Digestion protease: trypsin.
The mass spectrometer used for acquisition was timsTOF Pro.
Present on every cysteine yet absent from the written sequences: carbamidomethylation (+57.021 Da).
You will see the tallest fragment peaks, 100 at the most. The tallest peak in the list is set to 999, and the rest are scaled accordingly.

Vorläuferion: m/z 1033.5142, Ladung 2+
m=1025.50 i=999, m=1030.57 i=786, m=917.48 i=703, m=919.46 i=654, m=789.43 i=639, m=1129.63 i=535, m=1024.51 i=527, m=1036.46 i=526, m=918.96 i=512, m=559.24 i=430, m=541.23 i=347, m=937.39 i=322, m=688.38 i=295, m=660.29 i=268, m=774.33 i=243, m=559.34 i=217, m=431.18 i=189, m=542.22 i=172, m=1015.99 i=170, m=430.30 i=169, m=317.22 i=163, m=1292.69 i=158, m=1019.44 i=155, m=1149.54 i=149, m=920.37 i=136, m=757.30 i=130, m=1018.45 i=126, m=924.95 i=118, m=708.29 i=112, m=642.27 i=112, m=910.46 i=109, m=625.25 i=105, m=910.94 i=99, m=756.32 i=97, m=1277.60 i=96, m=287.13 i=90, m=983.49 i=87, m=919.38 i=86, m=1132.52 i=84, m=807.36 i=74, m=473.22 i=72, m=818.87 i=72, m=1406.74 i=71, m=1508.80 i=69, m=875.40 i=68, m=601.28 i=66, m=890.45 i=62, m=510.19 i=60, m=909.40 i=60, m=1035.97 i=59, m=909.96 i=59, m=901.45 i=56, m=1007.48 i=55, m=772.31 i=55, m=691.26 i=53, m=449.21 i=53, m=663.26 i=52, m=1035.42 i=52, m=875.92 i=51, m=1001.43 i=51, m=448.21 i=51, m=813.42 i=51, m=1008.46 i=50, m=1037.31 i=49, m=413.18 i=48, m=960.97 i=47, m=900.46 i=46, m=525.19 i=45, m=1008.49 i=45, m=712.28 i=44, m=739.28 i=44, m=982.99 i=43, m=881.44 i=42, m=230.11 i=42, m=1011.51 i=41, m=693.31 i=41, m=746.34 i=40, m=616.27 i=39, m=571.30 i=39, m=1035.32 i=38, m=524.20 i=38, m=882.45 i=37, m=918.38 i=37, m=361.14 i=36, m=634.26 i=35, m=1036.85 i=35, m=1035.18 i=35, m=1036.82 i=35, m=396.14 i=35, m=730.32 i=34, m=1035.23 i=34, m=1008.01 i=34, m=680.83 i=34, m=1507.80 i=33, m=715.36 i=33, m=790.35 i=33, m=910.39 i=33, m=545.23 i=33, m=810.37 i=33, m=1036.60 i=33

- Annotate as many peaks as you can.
  230.11: b2
287.13: b3
317.22: y3
413.18: b5-H2O
430.30: y4
431.18: b5
473.22: internal-TEEL
541.23: b6-H2O
559.24: b6
559.34: y5
642.27: b7-H2O
660.29: b7
688.38: y6
746.34: a8
756.32: b8-H2O
757.30: b8-NH3
774.33: b8
789.43: y7
881.44: y16-H2O++
890.45: y16++
900.46: y8-NH3
909.40: a9
909.96: y17-H2O++
910.46: y17-NH3++
917.48: y8
918.96: y17++
919.38: b9-H2O
919.46: y17++ 13C
920.37: b9-NH3
937.39: b9
982.99: y18++
983.49: y18++ 13C
1008.46: a10
1018.45: b10-H2O
1019.44: b10-NH3
1024.51: prec-H2O++
1030.57: y9
1036.46: b10
1129.63: y10
1132.52: b11-NH3
1149.54: b11
1277.60: b12
1292.69: y11
1406.74: y12

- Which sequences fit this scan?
  TQGGSQTNYVLQTEELVAK [99%]

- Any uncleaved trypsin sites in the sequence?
  Count: 0.

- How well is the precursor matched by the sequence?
  That is an error of -9.2 ppm, since the calculated m/z is 1033.5237.

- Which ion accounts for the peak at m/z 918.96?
  What appears at m/z 918.96 is y17++, namely the last 17 residues (GGSQTNYVLQTEELVAK), charge 2+.